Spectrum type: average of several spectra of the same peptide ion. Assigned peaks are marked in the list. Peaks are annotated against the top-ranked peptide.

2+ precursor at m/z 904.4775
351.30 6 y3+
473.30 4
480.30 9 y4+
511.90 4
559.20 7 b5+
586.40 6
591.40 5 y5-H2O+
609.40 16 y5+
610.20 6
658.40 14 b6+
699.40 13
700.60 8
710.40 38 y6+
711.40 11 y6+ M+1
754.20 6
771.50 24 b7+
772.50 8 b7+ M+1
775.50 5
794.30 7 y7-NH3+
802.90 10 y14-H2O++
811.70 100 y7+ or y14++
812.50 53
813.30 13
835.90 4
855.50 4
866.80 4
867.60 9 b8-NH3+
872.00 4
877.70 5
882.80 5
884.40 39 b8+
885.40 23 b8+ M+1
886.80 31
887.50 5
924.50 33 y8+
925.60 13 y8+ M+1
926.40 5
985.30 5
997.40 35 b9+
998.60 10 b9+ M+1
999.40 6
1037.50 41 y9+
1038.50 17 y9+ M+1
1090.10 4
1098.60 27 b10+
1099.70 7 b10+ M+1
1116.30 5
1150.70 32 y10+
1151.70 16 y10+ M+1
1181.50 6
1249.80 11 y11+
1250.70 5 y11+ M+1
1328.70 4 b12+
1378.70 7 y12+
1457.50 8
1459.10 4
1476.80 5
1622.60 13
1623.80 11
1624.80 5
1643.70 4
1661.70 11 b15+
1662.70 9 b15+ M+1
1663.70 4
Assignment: GQPFEVLIITTEEGFK (99%)
Calculated mass: 1806.9404 Da; Explained intensity: 69%; Bond coverage: 11 of 15; Taxon: Rattus norvegicus; Residues the ladder does not order: G1-F4, G14-F15

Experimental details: Species sampled: Rattus norvegicus. Which fragmentation method? CID. MS2 resolution: low (0.5 m/z tolerance).